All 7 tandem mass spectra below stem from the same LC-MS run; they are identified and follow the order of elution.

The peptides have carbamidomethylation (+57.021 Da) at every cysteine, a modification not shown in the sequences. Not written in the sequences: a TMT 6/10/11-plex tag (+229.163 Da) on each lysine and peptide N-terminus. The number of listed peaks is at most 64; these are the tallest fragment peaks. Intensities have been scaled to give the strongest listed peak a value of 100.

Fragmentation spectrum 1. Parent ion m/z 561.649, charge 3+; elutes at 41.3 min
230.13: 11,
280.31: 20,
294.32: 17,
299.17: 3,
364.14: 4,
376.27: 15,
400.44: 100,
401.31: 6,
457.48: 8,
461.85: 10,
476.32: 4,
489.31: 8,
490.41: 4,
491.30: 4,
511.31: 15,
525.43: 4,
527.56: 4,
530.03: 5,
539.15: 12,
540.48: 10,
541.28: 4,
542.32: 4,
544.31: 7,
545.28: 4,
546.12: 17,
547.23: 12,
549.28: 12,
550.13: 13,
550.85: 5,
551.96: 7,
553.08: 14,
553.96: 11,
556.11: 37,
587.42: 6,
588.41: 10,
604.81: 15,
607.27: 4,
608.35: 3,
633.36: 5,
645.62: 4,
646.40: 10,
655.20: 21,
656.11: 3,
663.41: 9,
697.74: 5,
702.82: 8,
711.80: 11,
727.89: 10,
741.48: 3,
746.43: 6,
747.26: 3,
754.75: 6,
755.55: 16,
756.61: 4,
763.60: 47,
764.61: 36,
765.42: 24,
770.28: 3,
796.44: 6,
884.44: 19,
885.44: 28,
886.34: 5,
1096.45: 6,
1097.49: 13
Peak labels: 294.32 [b1^2] | 400.44 [b3^2] | 457.48 [b4^2] | 476.32 [y4] | 539.15 [b5^2] | 587.42 [b1] | 604.81 [b6^2] | 607.27 [y5] | 655.20 [b7^2] | 711.80 [b8^2] | 770.28 [y6] | 884.44 [y7] | 1096.45 [y9]
Possible sequences: {"KPDNYMTLSR": "high"}
Share of listed intensity explained: 30% | Bond coverage: 7 of 9 | From protein: Tetratricopeptide repeat protein 21B (TTC21B, Q7Z4L5)

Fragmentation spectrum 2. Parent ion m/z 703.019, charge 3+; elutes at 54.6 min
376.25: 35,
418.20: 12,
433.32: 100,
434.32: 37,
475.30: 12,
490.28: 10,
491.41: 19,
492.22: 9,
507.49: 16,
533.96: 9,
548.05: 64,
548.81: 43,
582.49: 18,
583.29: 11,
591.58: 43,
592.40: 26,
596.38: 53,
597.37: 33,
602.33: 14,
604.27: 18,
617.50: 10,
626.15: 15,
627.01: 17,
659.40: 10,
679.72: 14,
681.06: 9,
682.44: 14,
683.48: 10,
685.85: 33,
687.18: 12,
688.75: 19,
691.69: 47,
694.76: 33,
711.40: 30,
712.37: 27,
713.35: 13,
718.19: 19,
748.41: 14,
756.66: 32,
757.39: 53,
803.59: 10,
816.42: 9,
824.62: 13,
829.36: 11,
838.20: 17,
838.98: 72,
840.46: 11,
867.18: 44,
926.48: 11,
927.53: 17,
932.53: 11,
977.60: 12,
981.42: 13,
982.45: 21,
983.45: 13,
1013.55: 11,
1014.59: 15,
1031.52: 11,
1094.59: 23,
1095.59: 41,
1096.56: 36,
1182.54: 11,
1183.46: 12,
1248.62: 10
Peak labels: 376.25 [y1] | 433.32 [y2] | 434.32 [y2 iso1] | 507.49 [y7^2] | 548.05 [b7^2] | 582.49 [b8-18^2] | 591.58 [b8^2] | 596.38 [y3] | 711.40 [y4] | 756.66 [b11^2] | 838.20 [b12^2] | 926.48 [y6] | 981.42 [b6] | 1013.55 [y7] | 1094.59 [b7]
Possible sequences: {"YM[Oxidation]SPEQISSQDYGK": "high"}
Share of listed intensity explained: 34% | Bond coverage: 7 of 13 | From protein: Interferon-induced, double-stranded RNA-activated protein kinase (EIF2AK2, P19525)

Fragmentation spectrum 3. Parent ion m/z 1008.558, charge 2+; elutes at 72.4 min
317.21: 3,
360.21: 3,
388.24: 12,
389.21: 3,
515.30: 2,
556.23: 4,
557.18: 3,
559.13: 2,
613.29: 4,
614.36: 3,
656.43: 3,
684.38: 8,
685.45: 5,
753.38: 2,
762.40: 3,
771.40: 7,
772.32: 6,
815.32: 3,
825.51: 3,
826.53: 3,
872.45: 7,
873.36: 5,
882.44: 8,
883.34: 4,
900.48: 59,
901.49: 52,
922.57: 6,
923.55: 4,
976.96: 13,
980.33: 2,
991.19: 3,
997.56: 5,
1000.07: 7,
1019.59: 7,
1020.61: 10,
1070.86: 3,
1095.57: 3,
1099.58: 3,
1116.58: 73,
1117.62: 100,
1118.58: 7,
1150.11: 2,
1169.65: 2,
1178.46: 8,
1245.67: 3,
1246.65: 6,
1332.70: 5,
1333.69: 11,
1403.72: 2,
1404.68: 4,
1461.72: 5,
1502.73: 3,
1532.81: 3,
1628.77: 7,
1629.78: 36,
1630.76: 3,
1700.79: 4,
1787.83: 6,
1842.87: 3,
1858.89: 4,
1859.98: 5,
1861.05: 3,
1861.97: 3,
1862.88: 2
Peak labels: 317.21 [b1] | 360.21 [a2] | 388.24 [b2] | 389.21 [b2 iso1] | 515.30 [y5] | 556.23 [b4] | 613.29 [b5] | 656.43 [a6] | 684.38 [b6] | 753.38 [b7-18] | 771.40 [b7] | 825.51 [y9] | 872.45 [a8] | 882.44 [b8-18] | 883.34 [b8-18 iso1] | 900.48 [b8] | 922.57 [y10] | 923.55 [y10 iso1] | 997.56 [b9] | 1019.59 [y11] | 1099.58 [y12-17] | 1116.58 [y12] | 1245.67 [y13] | 1332.70 [y14] | 1403.72 [y15] | 1628.77 [y18]
Possible sequences: {"SAPAGASEPPPPGGVGLGIR": "high"}
Share of listed intensity explained: 42% | Bond coverage: 11 of 19 | From protein: Ankyrin repeat and KH domain-containing protein 1 (ANKHD1, Q8IWZ3)

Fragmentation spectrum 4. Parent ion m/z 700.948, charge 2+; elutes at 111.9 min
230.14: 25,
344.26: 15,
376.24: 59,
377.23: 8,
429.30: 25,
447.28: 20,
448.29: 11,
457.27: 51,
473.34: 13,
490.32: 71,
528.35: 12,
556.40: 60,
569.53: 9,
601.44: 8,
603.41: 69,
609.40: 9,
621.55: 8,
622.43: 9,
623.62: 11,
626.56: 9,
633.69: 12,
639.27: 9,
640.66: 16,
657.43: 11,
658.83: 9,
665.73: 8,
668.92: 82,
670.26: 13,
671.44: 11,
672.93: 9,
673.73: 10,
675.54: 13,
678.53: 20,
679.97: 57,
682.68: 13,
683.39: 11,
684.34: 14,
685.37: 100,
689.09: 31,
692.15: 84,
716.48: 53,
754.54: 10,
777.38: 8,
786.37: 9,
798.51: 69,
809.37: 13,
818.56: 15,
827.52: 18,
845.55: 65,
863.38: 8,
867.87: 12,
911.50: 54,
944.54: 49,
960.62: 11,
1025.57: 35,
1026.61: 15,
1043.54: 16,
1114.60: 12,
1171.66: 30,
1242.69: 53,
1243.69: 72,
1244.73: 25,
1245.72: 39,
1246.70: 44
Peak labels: 344.26 [b2] | 376.24 [y1] | 377.23 [y1 iso1] | 429.30 [a3] | 457.27 [b3] | 490.32 [y2] | 528.35 [a4] | 556.40 [b4] | 603.41 [y3] | 657.43 [a5] | 685.37 [b5] | 692.15 [p-18^2] | 716.48 [y4] | 798.51 [b6] | 827.52 [y5-18] | 845.55 [y5] | 911.50 [b7] | 944.54 [y6] | 1025.57 [b8] | 1026.61 [b8 iso1] | 1114.60 [y8]
Possible sequences: {"GGLVEIINK": "high"}
Share of listed intensity explained: 53% | Bond coverage: 8 of 8 | From protein: AT-rich interactive domain-containing protein 3B (ARID3B, Q8IVW6)

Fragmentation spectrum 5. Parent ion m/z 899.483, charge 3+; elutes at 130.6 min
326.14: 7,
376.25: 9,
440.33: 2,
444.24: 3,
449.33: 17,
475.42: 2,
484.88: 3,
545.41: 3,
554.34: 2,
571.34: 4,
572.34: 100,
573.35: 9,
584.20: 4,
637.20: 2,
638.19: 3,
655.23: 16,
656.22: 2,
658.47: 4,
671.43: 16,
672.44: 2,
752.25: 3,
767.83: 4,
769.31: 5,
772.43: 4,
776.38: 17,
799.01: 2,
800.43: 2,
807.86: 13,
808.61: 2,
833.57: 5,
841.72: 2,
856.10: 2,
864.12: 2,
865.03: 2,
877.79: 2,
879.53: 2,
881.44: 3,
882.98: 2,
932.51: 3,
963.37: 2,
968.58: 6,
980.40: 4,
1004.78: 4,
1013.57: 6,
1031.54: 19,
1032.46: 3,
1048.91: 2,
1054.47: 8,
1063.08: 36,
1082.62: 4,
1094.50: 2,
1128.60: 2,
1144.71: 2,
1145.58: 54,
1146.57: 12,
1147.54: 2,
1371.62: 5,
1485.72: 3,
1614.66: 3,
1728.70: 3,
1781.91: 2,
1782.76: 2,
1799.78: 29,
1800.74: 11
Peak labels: 376.25 [y1] | 444.24 [b2] | 449.33 [y6^2] | 475.42 [y2] | 484.88 [y7^2] | 545.41 [b3] | 554.34 [y3-18] | 572.34 [y3] | 573.35 [y3 iso1] | 658.47 [b4] | 671.43 [y4] | 672.44 [y4 iso1] | 772.43 [b5] | 776.38 [y12^2] | 800.43 [y5] | 807.86 [b12^2] | 833.57 [y13^2] | 856.10 [b13-18^2] | 865.03 [b13^2] | 879.53 [y6-18] | 932.51 [b6] | 968.58 [y7] | 1031.54 [b7] | 1032.46 [b7 iso1] | 1054.47 [b17-18^2 or b17-17^2] | 1063.08 [b17^2] | 1082.62 [y8] | 1128.60 [b8-17] | 1145.58 [b8] | 1146.57 [b8 iso1] | 1371.62 [b10] | 1485.72 [b11] | 1614.66 [b12] | 1728.70 [b13] | 1799.78 [b14] | 1800.74 [b14 iso1]
Possible sequences: {"TLTLNCVNPENENAPEVPVK": "high"}
Share of listed intensity explained: 82% | Bond coverage: 17 of 19 | From protein: Plexin-A1 (PLXNA1, Q9UIW2)

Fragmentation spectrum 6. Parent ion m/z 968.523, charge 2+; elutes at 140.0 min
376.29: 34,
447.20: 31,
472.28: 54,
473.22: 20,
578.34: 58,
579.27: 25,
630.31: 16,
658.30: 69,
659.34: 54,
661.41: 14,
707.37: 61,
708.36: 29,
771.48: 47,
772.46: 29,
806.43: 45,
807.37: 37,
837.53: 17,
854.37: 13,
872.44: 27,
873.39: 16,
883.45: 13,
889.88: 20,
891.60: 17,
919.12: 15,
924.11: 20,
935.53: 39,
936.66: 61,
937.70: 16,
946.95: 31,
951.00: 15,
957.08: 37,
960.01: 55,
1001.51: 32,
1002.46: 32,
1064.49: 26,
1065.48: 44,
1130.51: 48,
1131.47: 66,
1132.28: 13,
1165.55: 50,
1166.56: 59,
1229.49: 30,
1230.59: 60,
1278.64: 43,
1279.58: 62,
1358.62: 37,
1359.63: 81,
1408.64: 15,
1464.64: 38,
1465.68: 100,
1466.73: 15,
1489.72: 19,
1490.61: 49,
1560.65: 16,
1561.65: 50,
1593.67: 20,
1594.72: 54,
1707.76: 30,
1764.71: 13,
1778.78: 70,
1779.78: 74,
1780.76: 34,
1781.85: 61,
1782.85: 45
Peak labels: 376.29 [y1] | 447.20 [y2] | 472.28 [b2] | 473.22 [b2 iso1] | 578.34 [y3] | 579.27 [y3 iso1] | 630.31 [a4] | 658.30 [b4] | 707.37 [y4] | 708.36 [y4 iso1] | 771.48 [b5] | 772.46 [b5 iso1] | 806.43 [y5] | 854.37 [b6-18] | 872.44 [b6] | 873.39 [b6 iso1] | 935.53 [y6] | 1001.51 [b7] | 1064.49 [y7] | 1130.51 [b8] | 1165.55 [y8] | 1229.49 [b9] | 1278.64 [y9] | 1358.62 [b10] | 1464.64 [y11] | 1489.72 [b11] | 1560.65 [b12] | 1593.67 [y12]
Possible sequences: {"LEGELTEEVEMAK": "high"}
Share of listed intensity explained: 40% | Bond coverage: 11 of 12 | From protein: Structural maintenance of chromosomes protein 1A (SMC1A, Q14683)

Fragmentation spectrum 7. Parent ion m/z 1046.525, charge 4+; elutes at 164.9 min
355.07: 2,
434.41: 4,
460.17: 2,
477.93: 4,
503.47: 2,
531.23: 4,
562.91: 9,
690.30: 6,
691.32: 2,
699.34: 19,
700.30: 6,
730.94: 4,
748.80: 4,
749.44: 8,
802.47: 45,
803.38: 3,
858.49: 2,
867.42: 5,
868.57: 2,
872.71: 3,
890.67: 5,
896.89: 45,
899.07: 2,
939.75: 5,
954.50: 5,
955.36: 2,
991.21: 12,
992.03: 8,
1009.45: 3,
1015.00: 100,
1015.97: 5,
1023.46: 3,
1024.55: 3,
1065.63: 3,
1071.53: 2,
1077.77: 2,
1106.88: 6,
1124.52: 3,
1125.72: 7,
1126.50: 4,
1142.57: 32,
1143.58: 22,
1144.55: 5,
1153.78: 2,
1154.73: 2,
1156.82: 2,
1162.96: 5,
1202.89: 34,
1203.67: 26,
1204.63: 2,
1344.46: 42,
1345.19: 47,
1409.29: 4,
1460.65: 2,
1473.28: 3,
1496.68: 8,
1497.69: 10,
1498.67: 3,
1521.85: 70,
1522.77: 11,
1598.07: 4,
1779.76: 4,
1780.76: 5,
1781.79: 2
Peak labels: 460.17 [b2] | 531.23 [b3] | 562.91 [b10-18^2] | 690.30 [y6] | 691.32 [y6 iso1] | 699.34 [b5] | 700.30 [b5 iso1] | 802.47 [y23^3] | 867.42 [b7] | 868.57 [b7 iso1] | 896.89 [y25^3] | 899.07 [y16^2] | 954.50 [b8] | 955.36 [b8 iso1] | 991.21 [y18^2] | 1015.00 [y28^3] | 1023.46 [b9-18] | 1124.52 [b10-18] | 1125.72 [y21^2] | 1142.57 [b10] | 1143.58 [b10 iso1] | 1202.89 [y23^2] | 1344.46 [y25^2] | 1496.68 [b13]
Possible sequences: {"TEAPAPASSTPQEPWPGPTAPSPTSRPPWAVDPAFAER": "fairly high"}
Share of listed intensity explained: 59% | Bond coverage: 12 of 37 | From protein: PDZ and LIM domain protein 7 (PDLIM7, Q9NR12)

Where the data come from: Sample origin: Homo sapiens. The sample: run type: fraction series; strain: Jurkat; material: cells; health: T-cell acute lymphoblastic leukemia cell line; time: 4 hours; tmt channels: vehicle (DMSO) x3, ALV1 1 µM, ALV2 1 µM; fraction: 6. Proteins were digested with trypsin. The mass spectrometer used was Orbitrap Fusion Lumos, with CID as the fragmentation method. Fragment tolerance: 0.5 m/z.